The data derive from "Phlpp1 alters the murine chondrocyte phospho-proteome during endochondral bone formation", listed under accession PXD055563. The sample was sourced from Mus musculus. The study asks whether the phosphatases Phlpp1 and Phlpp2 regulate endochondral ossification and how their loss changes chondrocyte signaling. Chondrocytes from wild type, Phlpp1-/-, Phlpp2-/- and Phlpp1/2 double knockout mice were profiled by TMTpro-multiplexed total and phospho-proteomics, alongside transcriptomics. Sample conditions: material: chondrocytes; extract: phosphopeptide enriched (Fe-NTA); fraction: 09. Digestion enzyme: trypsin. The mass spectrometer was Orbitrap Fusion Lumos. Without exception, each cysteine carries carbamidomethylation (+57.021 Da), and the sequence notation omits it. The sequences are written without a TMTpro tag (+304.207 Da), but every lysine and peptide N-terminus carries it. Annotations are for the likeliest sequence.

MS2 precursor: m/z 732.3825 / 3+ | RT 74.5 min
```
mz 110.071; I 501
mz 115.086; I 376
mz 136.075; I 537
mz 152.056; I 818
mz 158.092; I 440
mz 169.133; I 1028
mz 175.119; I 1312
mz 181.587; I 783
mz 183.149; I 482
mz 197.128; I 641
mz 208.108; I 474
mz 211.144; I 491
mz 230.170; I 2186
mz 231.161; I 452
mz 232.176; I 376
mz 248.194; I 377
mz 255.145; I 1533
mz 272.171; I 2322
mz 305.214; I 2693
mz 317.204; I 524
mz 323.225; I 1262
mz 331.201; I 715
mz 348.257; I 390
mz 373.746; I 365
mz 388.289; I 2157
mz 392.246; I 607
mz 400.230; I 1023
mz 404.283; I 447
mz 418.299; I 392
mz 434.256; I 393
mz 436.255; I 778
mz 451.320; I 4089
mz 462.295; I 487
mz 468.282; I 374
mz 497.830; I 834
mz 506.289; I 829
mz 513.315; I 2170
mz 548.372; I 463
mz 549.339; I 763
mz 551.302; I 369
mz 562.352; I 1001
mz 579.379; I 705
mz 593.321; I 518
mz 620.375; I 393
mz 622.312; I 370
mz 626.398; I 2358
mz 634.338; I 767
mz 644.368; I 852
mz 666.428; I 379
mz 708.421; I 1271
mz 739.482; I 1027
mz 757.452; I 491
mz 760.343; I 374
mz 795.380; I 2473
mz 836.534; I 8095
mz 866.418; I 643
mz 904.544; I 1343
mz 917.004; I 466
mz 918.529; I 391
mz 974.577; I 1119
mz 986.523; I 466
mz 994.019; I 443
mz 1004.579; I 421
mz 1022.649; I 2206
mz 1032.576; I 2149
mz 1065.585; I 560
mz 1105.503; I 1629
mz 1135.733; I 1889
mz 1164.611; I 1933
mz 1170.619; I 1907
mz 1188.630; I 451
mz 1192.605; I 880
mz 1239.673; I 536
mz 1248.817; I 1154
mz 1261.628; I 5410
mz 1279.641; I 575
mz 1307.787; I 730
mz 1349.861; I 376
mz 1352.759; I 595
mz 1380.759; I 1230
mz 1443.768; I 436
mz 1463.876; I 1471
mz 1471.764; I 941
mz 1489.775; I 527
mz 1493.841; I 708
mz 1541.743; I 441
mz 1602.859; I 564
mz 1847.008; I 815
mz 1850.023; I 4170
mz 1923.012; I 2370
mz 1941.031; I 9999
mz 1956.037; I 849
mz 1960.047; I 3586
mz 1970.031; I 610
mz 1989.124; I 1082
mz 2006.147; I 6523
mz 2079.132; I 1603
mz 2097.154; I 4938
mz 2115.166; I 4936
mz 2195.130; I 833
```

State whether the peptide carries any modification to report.
Yes. On the peptide: phosphorylation on S9.

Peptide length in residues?
Its length is 16 residues.

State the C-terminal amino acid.
Arginine (R)

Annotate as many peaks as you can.
175.119	y1 +R
272.171	y2 +P
400.230	y3 +Q
513.315	y4 +I
626.398	y5 +L
739.482	y6 +L
836.534	y7 +P
231.161	b1^2 +R
331.201	b3^2 +AE
918.529	b6 +LSG
1032.576	b7 +N
1192.605	b8 +C
158.092	y1-17
255.145	y2-17
1065.585	y9-98
644.368	b3-17
757.452	b4-17
1261.628	b9-98
1471.764	b11-98
1004.579	a7
1164.611	a8
2195.130	precursor
305.214	cleaved tag

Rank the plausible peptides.
- RAELSGNCS(+79.97)PLLIQPR (very strong)

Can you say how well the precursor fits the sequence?
Computed m/z 732.3824, giving +0.1 ppm error.